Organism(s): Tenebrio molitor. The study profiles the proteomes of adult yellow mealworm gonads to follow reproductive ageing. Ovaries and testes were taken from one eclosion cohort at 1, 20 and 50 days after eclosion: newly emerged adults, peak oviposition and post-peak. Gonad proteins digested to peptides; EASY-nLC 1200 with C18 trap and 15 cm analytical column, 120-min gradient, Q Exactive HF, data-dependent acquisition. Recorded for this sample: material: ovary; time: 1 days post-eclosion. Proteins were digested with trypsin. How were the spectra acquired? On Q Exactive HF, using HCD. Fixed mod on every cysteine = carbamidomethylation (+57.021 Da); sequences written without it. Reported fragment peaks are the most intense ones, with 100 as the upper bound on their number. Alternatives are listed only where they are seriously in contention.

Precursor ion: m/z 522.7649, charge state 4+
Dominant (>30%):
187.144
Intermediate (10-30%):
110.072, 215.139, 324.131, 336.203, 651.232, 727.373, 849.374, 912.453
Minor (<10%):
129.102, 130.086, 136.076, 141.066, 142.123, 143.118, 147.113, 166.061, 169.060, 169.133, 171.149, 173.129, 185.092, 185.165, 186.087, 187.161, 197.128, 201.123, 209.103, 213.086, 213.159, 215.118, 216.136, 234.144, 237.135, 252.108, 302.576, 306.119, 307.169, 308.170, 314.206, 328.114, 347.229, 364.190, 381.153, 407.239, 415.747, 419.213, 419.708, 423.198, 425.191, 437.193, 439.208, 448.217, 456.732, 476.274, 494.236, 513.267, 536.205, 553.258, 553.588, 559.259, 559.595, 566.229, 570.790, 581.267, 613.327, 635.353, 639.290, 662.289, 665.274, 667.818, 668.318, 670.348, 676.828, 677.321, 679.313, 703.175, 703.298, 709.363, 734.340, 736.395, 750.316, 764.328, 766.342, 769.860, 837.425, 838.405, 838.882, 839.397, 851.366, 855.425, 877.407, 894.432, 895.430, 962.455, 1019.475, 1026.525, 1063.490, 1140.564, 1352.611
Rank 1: TLVVHADPDDLGQGGHELSK, 99%
Modifications: none
From protein: Superoxide dismutase [Cu-Zn] (A0A076G467)
Location: 115-134
Organism: Tenebrio molitor
Observed mass: 2087.030 Da
Residues whose order the peaks leave open: T1-L2, P8-D9
Labelled peaks:
147.113: y1
234.144: y2
347.229: y3
476.274: y4
613.327: y5
307.169: y5²⁺
670.348: y6
727.373: y7
364.190: y7²⁺
855.425: y8
912.453: y9
456.732: y9²⁺
513.267: y10²⁺
1140.564: y11
570.790: y11²⁺
676.828: y13²⁺
734.340: y14²⁺
769.860: y15²⁺
559.259: y16³⁺
215.139: b2
314.206: b3
736.395: b7
1063.490: b10
581.267: b17³⁺
129.102: y1-H2O
130.086: y1-NH3
216.136: y2-H2O
709.363: y7-H2O
837.425: y8-H2O
838.405: y8-NH3
419.213: y8-H2O²⁺
419.708: y8-NH3²⁺
894.432: y9-H2O
895.430: y9-NH3
448.217: y9-NH3²⁺
667.818: y13-H2O²⁺
668.318: y13-NH3²⁺
197.128: b2-H2O
962.455: b19-H2O²⁺
187.144: a2
173.129: LS-CO internal
185.092: DP-CO internal
185.165: LV-CO internal
186.087: GQ internal
201.123: LS internal
209.103: HA internal
213.086: DP internal
213.159: LV internal
237.135: VH internal
252.108: GGH internal
308.170: VHA internal
324.131: HAD internal
328.114: DPD internal
336.203: VVH internal
381.153: GGHE internal
407.239: VVHA internal
423.198: VHAD internal
110.072: imm. H
559.595: y16³⁺ 13C